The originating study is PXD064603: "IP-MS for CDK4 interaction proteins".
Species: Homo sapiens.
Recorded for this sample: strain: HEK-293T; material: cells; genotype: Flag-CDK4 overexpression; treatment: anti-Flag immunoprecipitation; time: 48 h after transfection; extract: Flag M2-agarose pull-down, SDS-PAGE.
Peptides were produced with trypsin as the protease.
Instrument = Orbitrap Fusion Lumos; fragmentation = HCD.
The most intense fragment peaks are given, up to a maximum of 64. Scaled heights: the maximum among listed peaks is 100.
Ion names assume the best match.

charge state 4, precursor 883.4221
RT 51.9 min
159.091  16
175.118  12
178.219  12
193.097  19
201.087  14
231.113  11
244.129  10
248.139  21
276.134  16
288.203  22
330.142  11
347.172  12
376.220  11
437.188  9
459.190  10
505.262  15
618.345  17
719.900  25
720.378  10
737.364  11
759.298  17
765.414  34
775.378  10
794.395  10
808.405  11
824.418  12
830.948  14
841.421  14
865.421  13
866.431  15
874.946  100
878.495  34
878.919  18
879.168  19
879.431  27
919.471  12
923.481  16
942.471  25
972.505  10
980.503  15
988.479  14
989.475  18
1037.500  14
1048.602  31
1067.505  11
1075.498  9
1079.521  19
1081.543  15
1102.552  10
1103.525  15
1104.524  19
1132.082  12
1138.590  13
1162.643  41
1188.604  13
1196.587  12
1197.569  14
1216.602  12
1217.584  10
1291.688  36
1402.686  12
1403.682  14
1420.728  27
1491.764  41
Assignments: 175.12 y1; 288.20 y2; 841.42 y6; 942.47 y7; 1079.52 y8; 1216.60 y9; 1402.69 y10; 1075.50 y16^2; 980.50 b8; 1217.58 b19-H2O^2; 193.10 a1; 878.92 precursor-H2O^4; 879.17 precursor-NH3^4; 159.09 imm. W; 1403.68 y10 iso1
Sequence: (cam)-YPIEHGIITNWDDM(ox)EKIWHHTFYNELR, probability 20%; YPIEH(cam)GIITNWDDM(ox)EKIWHHTFYNELR, probability 5%
The fragments leave the site open.
Neutral mass: 3529.659 Da